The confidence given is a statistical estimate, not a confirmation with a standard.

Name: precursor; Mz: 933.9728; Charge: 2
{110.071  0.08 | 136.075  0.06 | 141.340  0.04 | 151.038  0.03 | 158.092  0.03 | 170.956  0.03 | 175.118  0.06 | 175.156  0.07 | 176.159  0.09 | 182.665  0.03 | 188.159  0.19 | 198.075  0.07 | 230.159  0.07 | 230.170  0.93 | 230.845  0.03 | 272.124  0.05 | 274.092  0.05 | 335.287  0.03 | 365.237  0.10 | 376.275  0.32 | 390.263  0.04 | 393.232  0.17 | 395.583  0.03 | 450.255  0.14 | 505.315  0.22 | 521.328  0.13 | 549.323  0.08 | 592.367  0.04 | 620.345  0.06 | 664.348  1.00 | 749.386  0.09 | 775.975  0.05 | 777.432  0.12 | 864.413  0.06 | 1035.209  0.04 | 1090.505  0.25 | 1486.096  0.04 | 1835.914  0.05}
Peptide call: [+229.1629]-YGVDIPEDEN[+0.9840]EK[+229.1629]
Confidence: 99%
Close rivals: n/a
Elemental formula: C76[13C]8H129N15[15N]2O30
Calculated monoisotopic mass: 1865.9300 Da
Matched intensity: 76%
Backbone bonds with an ion: 10 of 11
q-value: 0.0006
Species: Homo sapiens
Observed mass: 1865.931 Da
Order taken from the database: P6-E7
Fragment annotation:
* 136.075 = Imm-Y
* 230.170 = cleaved tag
* 272.124 = int GVD
* 365.237 = a1
* 376.275 = y1
* 393.232 = b1
* 450.255 = b2
* 505.315 = y2
* 521.328 = a3
* 549.323 = b3
* 620.345 = y3
* 664.348 = b4
* 749.386 = y4
* 777.432 = b5
* 864.413 = y5
* 1090.505 = y7

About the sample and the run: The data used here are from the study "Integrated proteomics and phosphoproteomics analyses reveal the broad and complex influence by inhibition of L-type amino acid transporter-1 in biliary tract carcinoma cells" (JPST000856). Species of origin: Homo sapiens. Experimental condition: strain: KKU-100; material: biliary tract cancer cells; extract: whole proteome. Proteins were digested with trypsin. The instrument in this experiment was Q Exactive.